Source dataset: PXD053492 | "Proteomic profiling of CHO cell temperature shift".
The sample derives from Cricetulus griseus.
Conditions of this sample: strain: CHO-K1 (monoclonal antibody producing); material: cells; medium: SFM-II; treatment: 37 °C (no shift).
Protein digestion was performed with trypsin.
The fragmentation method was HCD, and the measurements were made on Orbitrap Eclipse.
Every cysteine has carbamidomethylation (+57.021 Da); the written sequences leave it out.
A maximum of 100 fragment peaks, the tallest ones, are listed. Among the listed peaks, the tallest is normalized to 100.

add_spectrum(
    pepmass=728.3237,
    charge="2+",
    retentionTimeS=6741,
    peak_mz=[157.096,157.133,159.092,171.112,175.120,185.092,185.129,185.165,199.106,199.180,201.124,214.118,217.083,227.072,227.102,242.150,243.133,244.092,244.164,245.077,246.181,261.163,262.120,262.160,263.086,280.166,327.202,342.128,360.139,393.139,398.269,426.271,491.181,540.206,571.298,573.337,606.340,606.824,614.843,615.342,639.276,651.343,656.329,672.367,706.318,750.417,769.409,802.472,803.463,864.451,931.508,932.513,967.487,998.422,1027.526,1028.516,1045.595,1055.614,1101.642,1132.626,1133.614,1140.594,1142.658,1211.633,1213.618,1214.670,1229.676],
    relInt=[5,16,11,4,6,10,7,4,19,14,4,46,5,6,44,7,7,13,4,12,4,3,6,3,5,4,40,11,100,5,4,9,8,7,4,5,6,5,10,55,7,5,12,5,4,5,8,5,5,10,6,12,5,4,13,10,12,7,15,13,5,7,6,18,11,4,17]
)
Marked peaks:
263.09 → y2 +ED
360.14 → y3 +P
491.18 → y4 +M
214.12 → b2 +VN
327.20 → b3 +I
426.27 → b4 +V
573.34 → b5 +F
245.08 → y2-H2O
342.13 → y3-H2O
393.14 → int. NYD
540.21 → int. FNYD
Leading candidate: VNIVFNYDMPED, 99%
Modified residues: none
Molecular formula: C65H94N14O22S
Matched intensity: 32%
Measured neutral mass: 1454.633 Da
Specificity: one end was not made by the enzyme